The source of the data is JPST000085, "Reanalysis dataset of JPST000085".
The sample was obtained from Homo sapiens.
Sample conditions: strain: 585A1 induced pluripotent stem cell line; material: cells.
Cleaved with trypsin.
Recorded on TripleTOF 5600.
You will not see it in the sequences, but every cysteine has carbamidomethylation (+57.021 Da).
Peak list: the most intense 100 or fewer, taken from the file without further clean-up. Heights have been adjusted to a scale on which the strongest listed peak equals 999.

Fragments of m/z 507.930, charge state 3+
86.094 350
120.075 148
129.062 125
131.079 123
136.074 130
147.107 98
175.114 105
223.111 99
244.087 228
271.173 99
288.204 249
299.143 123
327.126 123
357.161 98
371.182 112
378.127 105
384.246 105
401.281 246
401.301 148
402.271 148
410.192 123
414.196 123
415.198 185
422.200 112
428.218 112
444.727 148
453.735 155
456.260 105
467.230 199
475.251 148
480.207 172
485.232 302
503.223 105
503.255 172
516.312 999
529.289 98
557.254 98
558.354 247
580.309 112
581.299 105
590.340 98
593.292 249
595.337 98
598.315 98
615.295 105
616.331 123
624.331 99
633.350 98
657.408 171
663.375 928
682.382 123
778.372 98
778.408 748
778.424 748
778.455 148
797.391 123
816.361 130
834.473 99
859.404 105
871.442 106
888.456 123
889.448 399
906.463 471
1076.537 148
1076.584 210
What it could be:
  ASSSLGLQDFDLLR	99%
PTMs: none
Chemical formula: C66H108N18O23
Theoretical neutral mass: 1520.7835 Da
Share of listed intensity explained: 53%
Bonds covered: 9 of 13
Neutral mass: 1520.768 Da
Annotated peaks:
mz,ion
86.094,immonium L/I
131.079,a(2)
271.173,y(2)-NH3
288.204,y(2)
378.127,int. DFD
401.281,y(3)
414.196,int. GLQD
428.218,b(5)-H2O
444.727,y(7)-H2O(2+)
453.735,y(7)(2+)
475.251,a(6)
485.232,b(6)-H2O
503.255,b(6)
516.312,y(4)
595.337,y(10)(2+)
598.315,b(7)-H2O
616.331,b(7)
663.375,y(5)
778.408,y(6)
859.404,b(9)
888.456,y(7)-H2O
889.448,y(7)-NH3
906.463,y(7)
1076.584,y(9)